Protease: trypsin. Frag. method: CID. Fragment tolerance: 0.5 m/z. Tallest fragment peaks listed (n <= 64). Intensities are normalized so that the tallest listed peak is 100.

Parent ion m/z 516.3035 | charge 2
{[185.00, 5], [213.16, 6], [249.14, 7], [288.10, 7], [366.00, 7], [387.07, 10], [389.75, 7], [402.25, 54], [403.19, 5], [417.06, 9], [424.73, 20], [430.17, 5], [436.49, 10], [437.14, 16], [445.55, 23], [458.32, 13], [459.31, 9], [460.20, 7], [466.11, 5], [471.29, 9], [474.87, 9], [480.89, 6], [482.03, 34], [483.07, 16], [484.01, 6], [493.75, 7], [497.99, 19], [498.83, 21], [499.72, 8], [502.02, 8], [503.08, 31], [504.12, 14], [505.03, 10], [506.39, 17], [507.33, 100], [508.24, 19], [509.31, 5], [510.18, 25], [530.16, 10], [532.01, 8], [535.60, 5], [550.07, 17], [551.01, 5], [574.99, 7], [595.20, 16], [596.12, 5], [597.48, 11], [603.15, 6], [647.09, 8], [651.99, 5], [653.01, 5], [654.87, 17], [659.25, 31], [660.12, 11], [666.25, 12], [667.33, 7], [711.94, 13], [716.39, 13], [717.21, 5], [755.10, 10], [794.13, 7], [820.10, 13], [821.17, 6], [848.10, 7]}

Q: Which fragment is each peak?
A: b3 (366.00) | y7^2 (402.25) | b4 (437.14) | y4 (482.03) | precursor-18^2 (507.33) | b5-18 (532.01) | b5 (550.07) | b5+i (551.01) | y5 (595.20) | y5+i (596.12) | b6 (647.09) | y6 (666.25) | y6+i (667.33)

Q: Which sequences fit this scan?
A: IDHALPLPR [almost certain, 99%]

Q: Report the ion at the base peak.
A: m/z 507.33 is assigned as precursor-18^2, that is, the whole peptide after loss of water.

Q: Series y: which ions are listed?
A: y4, y5, y6 and y7.